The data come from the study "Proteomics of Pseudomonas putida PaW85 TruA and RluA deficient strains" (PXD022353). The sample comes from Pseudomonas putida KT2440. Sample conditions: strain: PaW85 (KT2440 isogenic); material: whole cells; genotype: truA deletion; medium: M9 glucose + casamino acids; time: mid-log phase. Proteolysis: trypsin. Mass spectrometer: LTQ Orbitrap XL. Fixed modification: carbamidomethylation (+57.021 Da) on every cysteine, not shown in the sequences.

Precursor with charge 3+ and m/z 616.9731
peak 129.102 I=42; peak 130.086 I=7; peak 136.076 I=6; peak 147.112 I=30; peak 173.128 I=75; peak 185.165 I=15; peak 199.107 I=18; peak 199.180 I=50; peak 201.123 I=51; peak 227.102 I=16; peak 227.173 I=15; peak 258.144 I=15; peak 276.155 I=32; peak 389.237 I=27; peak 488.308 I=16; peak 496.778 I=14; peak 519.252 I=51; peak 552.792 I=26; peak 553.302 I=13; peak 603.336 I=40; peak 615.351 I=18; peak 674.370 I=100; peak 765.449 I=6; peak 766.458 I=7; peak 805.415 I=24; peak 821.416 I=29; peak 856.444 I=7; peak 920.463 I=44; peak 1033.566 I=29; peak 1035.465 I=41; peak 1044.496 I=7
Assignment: ILGPSFAQDDMADVIEK 99%
Modified residues: none
Precursor mass error: -0.0 ppm
Explained intensity: 53%
Bonds covered: 10 of 16
Species: Pseudomonas putida
Neutral mass: 1847.897 Da
Ions assigned:
* 129.102 = y1-H2O
* 130.086 = y1-NH3
* 147.112 = y1
* 199.180 = a2
* 227.173 = b2
* 258.144 = y2-H2O
* 276.155 = y2
* 389.237 = y3
* 488.308 = y4
* 603.336 = y5
* 615.351 = b6
* 674.370 = y6
* 805.415 = y7
* 1035.465 = y9
* 1044.496 = b10